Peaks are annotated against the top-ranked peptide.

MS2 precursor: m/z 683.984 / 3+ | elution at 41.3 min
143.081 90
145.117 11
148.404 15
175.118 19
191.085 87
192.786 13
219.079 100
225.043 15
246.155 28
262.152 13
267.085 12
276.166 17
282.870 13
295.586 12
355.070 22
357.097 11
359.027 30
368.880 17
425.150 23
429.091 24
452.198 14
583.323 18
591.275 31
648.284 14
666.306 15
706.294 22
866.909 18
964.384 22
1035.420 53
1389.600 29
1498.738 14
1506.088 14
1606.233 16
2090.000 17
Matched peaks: 175.118 y1 +R; 246.155 y2 +A; 591.275 y5 +SEE; 706.294 y6 +D; 964.384 y8 +EE; 1035.420 y9 +A; 1389.600 y12 +PEK; 866.909 y15 2+ +NTK; 219.079 b2 +SM; 191.085 a2
Rank 1: SMVNTKPEKAEEDSEEAR (confidence 99%)
Molecular formula: C82H136N24O35S
Theoretical neutral mass: 2048.9321 Da
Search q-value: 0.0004
From protein: Hsp90 co-chaperone Cdc37 (Cdc37, Q61081)
Taxon: Mus musculus
Observed mass: 2048.930 Da
Order taken from the database: S1-M2, N4-K6, P7-K9, S14-E16

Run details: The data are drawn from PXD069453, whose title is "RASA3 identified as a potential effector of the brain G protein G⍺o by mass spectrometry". The biological material was derived from Mus musculus. Sample conditions: material: whole brain lysate immunoprecipitate; treatment: control IgG IP; extract: gel plug in-gel tryptic digest. Proteins were digested with trypsin. The mass spectrometer used was Q Exactive Plus, with HCD as the fragmentation method.